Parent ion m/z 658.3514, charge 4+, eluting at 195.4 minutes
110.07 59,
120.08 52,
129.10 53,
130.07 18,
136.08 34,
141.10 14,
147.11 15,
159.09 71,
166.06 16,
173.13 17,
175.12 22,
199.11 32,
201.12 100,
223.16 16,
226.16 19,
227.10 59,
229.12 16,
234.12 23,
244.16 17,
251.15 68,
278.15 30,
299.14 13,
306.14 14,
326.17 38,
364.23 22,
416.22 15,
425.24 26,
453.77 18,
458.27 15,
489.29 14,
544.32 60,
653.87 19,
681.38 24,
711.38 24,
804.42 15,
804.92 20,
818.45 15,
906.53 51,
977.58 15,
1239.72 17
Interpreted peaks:
a2 201.12
imm(W) 159.09
y5 544.32
PE internal 227.10
imm(H) 110.07
y1-H2O 129.10
y8 906.53
b3 326.17
PE-CO internal 199.11
PEVV internal 425.24
y6 681.38
y13²⁺ 711.38
y14²⁺ 13C 804.92
PK internal 226.16
y12²⁺ 653.87
y8²⁺ 453.77
b2 229.12
y14²⁺ 804.42
y1 147.11
y9²⁺ 489.29
Candidates, best first:
1. DIPEVVVSLAWDESLAPKHPGSRK (probable)
Mods: none
Calculated mass: 2629.3864 Da
Error: -3.8 ppm
Bonds covered: 10 of 23
Neutral mass: 2629.376 Da

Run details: The biological material was derived from Homo sapiens. Sample details: material: peripheral blood mononuclear cells; treatment: inflammatory stimulation; extract: cytoplasmic protein fraction; method: Q Exactive, shotgun LC-MS/MS. Precursor fragmentation: HCD.